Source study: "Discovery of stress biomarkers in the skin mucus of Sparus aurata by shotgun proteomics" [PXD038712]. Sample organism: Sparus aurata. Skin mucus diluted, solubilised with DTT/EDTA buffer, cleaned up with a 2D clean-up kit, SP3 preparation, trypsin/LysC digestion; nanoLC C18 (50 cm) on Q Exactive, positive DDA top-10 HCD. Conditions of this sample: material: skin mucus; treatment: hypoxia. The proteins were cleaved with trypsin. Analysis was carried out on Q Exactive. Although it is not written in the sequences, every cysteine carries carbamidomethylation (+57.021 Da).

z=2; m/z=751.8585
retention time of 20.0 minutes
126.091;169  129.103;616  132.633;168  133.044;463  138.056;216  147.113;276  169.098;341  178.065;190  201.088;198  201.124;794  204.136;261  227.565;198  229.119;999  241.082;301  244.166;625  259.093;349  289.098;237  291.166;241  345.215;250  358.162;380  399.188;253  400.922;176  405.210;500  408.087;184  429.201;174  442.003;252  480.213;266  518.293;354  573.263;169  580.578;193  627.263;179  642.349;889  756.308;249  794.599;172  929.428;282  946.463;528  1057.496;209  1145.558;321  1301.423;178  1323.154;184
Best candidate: VEEAQNNEALNSGK
Est. probability: 99%
Modified residues: none
Elemental formula: C60H99N19O26
Monoisotopic mass: 1501.7009 Da
Precursor mass error: +1.1 ppm
Share of listed intensity explained: 52%
Bond coverage: 9 of 13
Measured neutral mass: 1501.702 Da
Order not shown by the fragments: V1-E2, N6-A9
Fragment assignments: b2 229.119; a2 201.124; y1-H2O 129.103; y9 946.463; y4 405.210; b3 358.162; y5 518.293; int(EE) 259.093; y11 1145.558; int(EE-H2O) 241.082; y9-NH3 929.428; y1 147.113; y2 204.136; y3 291.166; y10-NH3 1057.496; int(EA) 201.088; b4 429.201